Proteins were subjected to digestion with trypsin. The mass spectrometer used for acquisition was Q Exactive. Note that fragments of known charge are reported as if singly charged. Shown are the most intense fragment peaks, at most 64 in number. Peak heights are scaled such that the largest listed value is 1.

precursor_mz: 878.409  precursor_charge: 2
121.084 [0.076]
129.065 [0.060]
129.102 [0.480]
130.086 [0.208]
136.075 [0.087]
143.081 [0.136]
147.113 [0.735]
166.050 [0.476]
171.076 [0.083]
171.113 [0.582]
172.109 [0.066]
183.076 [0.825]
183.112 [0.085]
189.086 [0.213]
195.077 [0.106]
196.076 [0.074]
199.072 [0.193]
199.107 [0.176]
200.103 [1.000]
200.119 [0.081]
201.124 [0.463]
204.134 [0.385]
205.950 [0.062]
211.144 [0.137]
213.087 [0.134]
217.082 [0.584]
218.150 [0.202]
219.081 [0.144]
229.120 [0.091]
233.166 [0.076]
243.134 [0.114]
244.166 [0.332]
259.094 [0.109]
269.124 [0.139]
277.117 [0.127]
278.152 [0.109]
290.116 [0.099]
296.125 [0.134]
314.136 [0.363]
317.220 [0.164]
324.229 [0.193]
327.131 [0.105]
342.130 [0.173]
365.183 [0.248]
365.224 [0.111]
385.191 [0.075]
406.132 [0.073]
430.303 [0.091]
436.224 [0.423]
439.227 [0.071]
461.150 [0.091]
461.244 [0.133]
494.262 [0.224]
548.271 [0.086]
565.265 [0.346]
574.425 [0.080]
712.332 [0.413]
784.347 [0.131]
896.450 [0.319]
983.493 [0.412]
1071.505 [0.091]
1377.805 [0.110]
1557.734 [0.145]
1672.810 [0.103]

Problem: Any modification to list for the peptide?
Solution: No, none to report.

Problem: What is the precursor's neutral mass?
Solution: The neutral mass is 1754.803 Da, from (m/z − 1.00728) × 2.

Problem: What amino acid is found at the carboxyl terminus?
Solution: K, lysine.

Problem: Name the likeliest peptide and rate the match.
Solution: AQSEEDLSALFEASMK (0.99)

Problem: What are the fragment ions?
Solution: 129.102 = y1-18, 130.086 = y1-17, 147.113 = y1, 172.109 = a2, 183.076 = b2-17, 200.103 = b2, 269.124 = b3-18, 278.152 = y2, 290.116 = int ASM, 365.183 = y3, 436.224 = y4, 461.150 = int SEED, 565.265 = y5, 712.332 = y6, 896.450 = y8, 983.493 = y9

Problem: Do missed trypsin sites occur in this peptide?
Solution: None.

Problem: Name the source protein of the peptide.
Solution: Hydroxyacid-oxoacid transhydrogenase, mitochondrial (Adhfe1, Q8R0N6), residues 448 to 463.